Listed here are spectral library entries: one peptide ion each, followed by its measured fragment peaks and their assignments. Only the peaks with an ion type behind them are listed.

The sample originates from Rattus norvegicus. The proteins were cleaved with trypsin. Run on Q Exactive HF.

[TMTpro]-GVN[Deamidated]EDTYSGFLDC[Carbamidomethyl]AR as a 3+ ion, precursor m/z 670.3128
120.081/27 <imm F>
136.076/100 <imm Y>
158.092/3 <y1-NH3>
175.119/12 <y1>
199.071/5 <internal-DT-H2O>
217.082/4 <internal-DT>
223.108/3 <internal-YS-CO>
227.066/3 <internal-N[Deamidated]E-H2O>
229.129/2 <y2-NH3>
233.092/2 <internal-YS-H2O>
245.077/7 <internal-N[Deamidated]E>
246.156/3 <y2>
251.102/3 <internal-YS>
292.129/4 <internal-SGF>
305.214/4 <whole tag>
360.104/3 <internal-N[Deamidated]ED>
362.236/9 <b1>
389.162/4 <y3-NH3>
406.187/28 <y3>
433.309/4 <a2>
461.304/21 <b2>
504.187/3 <y4-NH3>
521.214/25 <y4>
576.331/43 <b3>
634.298/32 <y5>
677.379/3 <a4>
705.374/27 <b4>
781.366/20 <y6>
802.391/2 <b5-H2O>
820.401/68 <b5>
838.387/59 <y7>
893.453/7 <a6>
903.438/42 <b6-H2O>
907.409/3 <y8-H2O>
908.396/2 <y8-NH3>
921.449/42 <b6>
925.419/79 <y8>
1070.469/3 <y9-H2O>
1084.511/3 <b7>
1088.484/18 <y9>
1189.530/3 <y10>
1210.555/2 <b9-H2O>
1228.565/3 <b9>
Match confidence: 0.99

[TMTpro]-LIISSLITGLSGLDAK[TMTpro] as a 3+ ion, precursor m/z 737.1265
197.128/7 <internal-IT-H2O>
201.123/11 <internal-IS>
215.139/9 <internal-IT>
229.119/5 <internal-LD>
305.214/20 <whole tag>
418.299/19 <b1>
451.320/93 <y1>
531.383/38 <b2>
637.384/71 <y3>
644.467/45 <b3>
713.488/23 <b4-H2O>
731.500/15 <b4>
750.469/24 <y4>
800.520/100 <b5-H2O>
807.490/56 <y5>
818.531/70 <b5>
876.511/12 <y6-H2O>
894.520/60 <y6>
903.618/8 <a6>
913.604/77 <b6-H2O>
931.615/92 <b6>
1007.612/6 <y7>
1064.628/14 <y8>
1127.735/16 <b8-H2O>
1145.746/22 <b8>
1165.674/9 <y9>
1184.759/20 <b9-H2O>
1202.767/8 <b9>
Match confidence: 0.99